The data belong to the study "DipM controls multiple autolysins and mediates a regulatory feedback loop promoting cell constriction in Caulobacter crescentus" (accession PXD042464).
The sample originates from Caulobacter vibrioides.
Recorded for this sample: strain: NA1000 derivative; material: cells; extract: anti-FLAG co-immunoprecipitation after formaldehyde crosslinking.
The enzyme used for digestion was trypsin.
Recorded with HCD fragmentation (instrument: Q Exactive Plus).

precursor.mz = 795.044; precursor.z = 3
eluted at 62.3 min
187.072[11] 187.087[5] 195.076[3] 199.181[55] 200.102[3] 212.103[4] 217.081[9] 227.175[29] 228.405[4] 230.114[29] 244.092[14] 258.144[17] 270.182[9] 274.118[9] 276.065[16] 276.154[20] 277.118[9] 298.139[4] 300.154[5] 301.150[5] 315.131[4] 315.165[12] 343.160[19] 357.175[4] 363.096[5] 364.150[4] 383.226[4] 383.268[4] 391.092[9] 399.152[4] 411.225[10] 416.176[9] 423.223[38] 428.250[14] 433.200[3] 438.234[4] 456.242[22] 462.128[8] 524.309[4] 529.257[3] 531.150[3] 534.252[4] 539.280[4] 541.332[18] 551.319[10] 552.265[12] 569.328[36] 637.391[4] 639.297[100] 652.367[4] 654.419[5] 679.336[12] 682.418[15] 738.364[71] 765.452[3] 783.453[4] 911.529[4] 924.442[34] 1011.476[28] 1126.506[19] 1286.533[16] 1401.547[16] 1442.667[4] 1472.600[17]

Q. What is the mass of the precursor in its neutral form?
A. 2382.110 Da = 3 × (m/z − 1.00728).

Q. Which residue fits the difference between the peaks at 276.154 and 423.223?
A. Difference 147.069, in line with phenylalanine (F) (residue mass 147.068).

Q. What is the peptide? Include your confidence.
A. LIGEGVITQADC(+57.02)DSWVSEFEK, probability 99%

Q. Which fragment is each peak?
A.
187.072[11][GE internal] 187.087[5][?] 195.076[3][?] 199.181[55][a2] 200.102[3][QA internal] 212.103[4][TQ-H2O internal] 217.081[9][SE internal] 227.175[29][b2] 228.405[4][?] 230.114[29][TQ internal] 244.092[14][GEG internal] 258.144[17][y2-H2O] 270.182[9][GVI internal] 274.118[9][SW internal] 276.065[16][DC(+57.02) internal] 276.154[20][y2] 277.118[9][EF internal] 298.139[4][?] 300.154[5][IGE internal] 301.150[5][TQA internal] 315.131[4][QAD internal] 315.165[12][?] 343.160[19][GEGV internal] 357.175[4][IGEG internal] 363.096[5][C(+57.02)DS internal] 364.150[4][SEF internal] 383.226[4][?] 383.268[4][?] 391.092[9][DC(+57.02)D internal] 399.152[4][?] 411.225[10][?] 416.176[9][TQAD internal] 423.223[38][y3] 428.250[14][?] 433.200[3][?] 438.234[4][?] 456.242[22][?] 462.128[8][ADC(+57.02)D internal] 524.309[4][?] 529.257[3][?] 531.150[3][?] 534.252[4][y4-H2O] 539.280[4][?] 541.332[18][a6] 551.319[10][b6-H2O] 552.265[12][y4] 569.328[36][b6] 637.391[4][?] 639.297[100][y5] 652.367[4][?] 654.419[5][a7] 679.336[12][?] 682.418[15][b7] 738.364[71][y6] 765.452[3][b8-H2O] 783.453[4][b8] 911.529[4][?] 924.442[34][y7] 1011.476[28][y8] 1126.506[19][y9] 1286.533[16][y10] 1401.547[16][y11] 1442.667[4][?] 1472.600[17][y12]

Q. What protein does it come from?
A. 2-oxoglutarate dehydrogenase E1 component (sucA, A0A0H3C4B5), residues 530 to 550.